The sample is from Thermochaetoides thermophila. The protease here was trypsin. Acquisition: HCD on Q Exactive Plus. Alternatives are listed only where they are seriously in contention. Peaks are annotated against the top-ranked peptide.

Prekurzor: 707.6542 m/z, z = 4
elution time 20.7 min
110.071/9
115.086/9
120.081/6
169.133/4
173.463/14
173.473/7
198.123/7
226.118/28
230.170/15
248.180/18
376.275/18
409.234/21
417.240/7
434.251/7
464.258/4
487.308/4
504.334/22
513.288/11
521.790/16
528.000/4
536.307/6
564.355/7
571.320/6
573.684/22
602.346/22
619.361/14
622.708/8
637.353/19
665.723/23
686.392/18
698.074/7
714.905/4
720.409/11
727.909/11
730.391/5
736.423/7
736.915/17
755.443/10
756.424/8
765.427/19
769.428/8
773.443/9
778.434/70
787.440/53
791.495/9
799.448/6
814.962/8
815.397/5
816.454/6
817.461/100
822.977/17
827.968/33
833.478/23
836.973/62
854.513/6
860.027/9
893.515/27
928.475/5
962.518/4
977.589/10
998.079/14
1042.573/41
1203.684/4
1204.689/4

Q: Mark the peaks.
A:
y1 376.275
y2 504.334
y3 619.361
y4 720.409
y5 817.461
y5++ 409.234
y7 1042.573
y7++ 521.790
b6 977.589
b8 1203.684
b8++ 602.346
b9+++ 434.251
b10++ 686.392
b11++ 736.915
b12++ 787.440
b13++ 836.973
b14++ 893.515
y2-NH3 487.308
y5-H2O 799.448
y6-H2O++ 464.258
b11-H2O++ 727.909
b12-H2O++ 778.434
b13-H2O++ 827.968
internal PQ-CO 198.123
internal PQ 226.118
Imm-H 110.071
intact tag 230.170
b8 isotope 1204.689

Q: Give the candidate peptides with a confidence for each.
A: {"(+229.16)-MLRPHIPEPATTVIPQPTDQK(+229.16)": "99%"}

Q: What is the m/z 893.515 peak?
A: The peak at m/z 893.515 belongs to b14++, i.e. the first 14 residues (MLRPHIPEPATTVI), charge 2+.

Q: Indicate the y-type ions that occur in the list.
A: y1, y2, y3, y4, y5 and y7.

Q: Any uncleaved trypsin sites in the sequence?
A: No site was missed.

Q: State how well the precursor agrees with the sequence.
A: +1.6 ppm, based on a calculated m/z of 707.6531.